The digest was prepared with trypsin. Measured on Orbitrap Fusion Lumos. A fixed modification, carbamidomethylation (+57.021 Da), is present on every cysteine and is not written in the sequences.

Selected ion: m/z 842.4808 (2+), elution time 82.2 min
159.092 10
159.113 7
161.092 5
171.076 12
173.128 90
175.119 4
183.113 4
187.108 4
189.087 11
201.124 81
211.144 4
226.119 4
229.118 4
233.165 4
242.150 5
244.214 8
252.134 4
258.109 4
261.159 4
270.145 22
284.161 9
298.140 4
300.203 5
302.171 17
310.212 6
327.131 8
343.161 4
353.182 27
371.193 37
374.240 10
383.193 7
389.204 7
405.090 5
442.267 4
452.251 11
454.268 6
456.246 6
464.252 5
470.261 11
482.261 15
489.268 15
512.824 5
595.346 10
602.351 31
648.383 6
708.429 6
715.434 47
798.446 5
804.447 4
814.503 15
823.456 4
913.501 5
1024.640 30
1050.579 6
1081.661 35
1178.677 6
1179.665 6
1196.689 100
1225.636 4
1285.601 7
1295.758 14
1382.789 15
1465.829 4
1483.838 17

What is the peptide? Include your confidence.
#1 TVTSVN[+0.9840]GPLVILDNIK, probability 99%

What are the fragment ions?
159.113 is int SV-CO, 161.092 is int TS-CO, 171.076 is int TS-H2O, 173.128 is a2, 183.113 is b2-H2O, 187.108 is int SV, 189.087 is int TS, 201.124 is b2, 211.144 is int PL, 229.118 is int LD, 284.161 is b3-H2O, 302.171 is b3, 310.212 is int PLV, 343.161 is int LDN, 371.193 is b4-H2O, 374.240 is y3, 383.193 is int N[+0.9840]GPL, 389.204 is b4, 456.246 is int ILDN, 470.261 is b5-H2O, 489.268 is y4, 512.824 is y9(2+), 602.351 is y5, 648.383 is y12(2+), 715.434 is y6, 814.503 is y7, 1024.640 is y9, 1081.661 is y10, 1178.677 is b12-NH3, 1179.665 is y11-NH3, 1196.689 is y11, 1295.758 is y12, 1382.789 is y13, 1465.829 is y14-H2O, 1483.838 is y14